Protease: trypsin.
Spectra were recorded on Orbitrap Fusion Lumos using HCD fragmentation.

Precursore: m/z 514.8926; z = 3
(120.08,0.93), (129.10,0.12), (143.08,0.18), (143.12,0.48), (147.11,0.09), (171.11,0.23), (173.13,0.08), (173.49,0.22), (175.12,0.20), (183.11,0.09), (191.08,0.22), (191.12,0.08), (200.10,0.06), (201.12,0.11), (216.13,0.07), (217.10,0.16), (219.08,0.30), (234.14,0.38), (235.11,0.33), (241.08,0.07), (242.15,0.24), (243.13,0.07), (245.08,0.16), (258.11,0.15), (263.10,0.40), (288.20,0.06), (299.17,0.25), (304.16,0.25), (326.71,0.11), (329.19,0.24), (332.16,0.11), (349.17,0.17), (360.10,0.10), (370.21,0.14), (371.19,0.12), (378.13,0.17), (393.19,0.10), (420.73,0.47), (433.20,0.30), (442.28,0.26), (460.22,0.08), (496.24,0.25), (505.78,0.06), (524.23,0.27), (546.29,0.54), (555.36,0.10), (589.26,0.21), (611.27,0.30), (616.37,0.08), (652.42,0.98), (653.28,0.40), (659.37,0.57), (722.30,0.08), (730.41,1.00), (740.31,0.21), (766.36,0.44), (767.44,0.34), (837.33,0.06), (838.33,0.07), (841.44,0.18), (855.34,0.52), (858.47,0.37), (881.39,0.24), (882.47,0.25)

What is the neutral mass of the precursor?
First m/z − 1.00728, then × 3: 1541.656 Da.

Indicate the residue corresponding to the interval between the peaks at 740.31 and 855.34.
The residue mass of aspartate (D) is 115.03, which matches the gap of 115.03.

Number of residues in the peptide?
The peptide is 13 residues long.

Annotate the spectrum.
120.08 Imm-F; 129.10 y1-H2O; 147.11 y1; 191.08 a2; 216.13 y2-H2O; 219.08 b2; 234.14 y2; 332.16 b3; 349.17 y3; 360.10 DED internal; 371.19 IQE internal; 460.22 b4; 496.24 y4; 589.26 b5; 611.27 y5; 722.30 y6-H2O; 740.31 y6; 837.33 y7-H2O; 855.34 y7

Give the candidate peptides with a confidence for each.
SMIQEVDEDFDSK, very strong, 99%
Likely interfering peptide: FDDPLLGPR (2+), giving 175.12 y1; 263.10 b2; 329.19 y3; 378.13 b3; 442.28 y4; 555.36 y5; 652.42 y6; 767.44 y7; 882.47 y8